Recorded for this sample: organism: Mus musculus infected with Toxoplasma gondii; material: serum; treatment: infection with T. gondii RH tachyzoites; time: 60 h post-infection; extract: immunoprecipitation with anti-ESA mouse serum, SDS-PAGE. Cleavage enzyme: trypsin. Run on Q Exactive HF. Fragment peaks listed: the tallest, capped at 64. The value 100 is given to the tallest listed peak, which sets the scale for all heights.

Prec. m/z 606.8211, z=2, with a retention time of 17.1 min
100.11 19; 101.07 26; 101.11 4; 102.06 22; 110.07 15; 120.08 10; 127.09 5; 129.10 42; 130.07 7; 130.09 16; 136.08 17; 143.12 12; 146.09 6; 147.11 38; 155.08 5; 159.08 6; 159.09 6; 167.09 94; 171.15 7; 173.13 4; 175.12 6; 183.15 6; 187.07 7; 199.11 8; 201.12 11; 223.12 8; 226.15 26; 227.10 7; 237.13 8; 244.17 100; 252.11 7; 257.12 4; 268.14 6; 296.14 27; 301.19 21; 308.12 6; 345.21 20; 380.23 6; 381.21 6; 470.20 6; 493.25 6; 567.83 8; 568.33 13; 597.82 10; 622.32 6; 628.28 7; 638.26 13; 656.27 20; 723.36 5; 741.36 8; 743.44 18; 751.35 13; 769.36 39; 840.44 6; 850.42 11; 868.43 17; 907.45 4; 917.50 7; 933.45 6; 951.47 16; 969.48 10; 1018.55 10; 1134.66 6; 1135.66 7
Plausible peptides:
1. (cam)-HTSSWLVTPK - medium
2. H(cam)TSSWLVTPK - very low
Neutral mass: 1211.628 Da
Peaks accounted for, assuming the first:
  244.17 y2
  167.09 a1
  129.10 y1-H2O
  769.36 b6
  147.11 y1
  296.14 b2
  226.15 y2-H2O
  345.21 y3
  656.27 b5
  743.44 y6
  868.43 b7
  951.47 b8-H2O
  130.09 y1-NH3
  110.07 immonium H
  638.26 b5-H2O
  751.35 b6-H2O
  201.12 VT internal
  850.42 b7-H2O
  597.82 precursor-H2O++
  969.48 b8
  1018.55 y9
  199.11 TP internal
  741.36 a6
  628.28 a5
  917.50 y8
  159.09 immonium W
  470.20 b4
  840.44 a7
  268.14 a2
  173.13 VT-CO internal
  101.11 immonium K